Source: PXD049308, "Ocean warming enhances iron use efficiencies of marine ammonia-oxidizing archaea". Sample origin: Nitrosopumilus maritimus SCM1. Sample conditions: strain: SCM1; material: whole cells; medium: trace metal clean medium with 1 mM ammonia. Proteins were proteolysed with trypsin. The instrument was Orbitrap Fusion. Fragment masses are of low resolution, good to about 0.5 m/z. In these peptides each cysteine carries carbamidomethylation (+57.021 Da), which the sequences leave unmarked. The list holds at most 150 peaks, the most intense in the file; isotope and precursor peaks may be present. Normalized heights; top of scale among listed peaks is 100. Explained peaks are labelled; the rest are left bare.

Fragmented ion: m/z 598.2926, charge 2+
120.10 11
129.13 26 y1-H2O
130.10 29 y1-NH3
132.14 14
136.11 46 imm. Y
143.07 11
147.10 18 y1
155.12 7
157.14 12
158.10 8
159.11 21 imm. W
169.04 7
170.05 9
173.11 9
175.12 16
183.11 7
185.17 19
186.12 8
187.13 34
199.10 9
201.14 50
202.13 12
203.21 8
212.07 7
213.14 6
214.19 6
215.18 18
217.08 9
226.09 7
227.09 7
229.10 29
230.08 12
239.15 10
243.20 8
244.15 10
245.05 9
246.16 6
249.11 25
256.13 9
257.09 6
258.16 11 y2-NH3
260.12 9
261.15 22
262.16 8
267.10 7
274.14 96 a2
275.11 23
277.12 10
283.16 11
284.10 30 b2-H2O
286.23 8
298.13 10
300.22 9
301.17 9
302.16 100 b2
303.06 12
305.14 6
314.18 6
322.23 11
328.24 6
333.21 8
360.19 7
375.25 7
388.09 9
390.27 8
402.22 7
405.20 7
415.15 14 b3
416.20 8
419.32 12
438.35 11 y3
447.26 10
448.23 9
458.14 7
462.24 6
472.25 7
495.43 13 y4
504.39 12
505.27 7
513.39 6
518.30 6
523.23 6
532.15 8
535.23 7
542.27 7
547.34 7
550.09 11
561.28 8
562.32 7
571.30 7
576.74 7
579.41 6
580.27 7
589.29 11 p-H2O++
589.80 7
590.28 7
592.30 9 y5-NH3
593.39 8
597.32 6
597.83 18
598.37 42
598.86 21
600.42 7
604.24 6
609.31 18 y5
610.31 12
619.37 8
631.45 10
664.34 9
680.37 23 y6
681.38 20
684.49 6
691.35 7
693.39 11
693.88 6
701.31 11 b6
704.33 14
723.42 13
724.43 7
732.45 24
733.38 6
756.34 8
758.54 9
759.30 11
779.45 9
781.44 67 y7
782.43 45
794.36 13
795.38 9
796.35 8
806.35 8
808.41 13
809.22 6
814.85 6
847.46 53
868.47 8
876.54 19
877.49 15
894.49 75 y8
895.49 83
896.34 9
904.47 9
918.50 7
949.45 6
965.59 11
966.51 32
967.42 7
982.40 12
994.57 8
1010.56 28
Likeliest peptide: DWLTANGYQK (prob. 99%)
Modified residues: none | Monoisotopic mass: 1194.5669 Da | Intensity explained: 29% | Bonds covered: 7 of 9 | Order taken from the database: D1-W2, Y8-Q9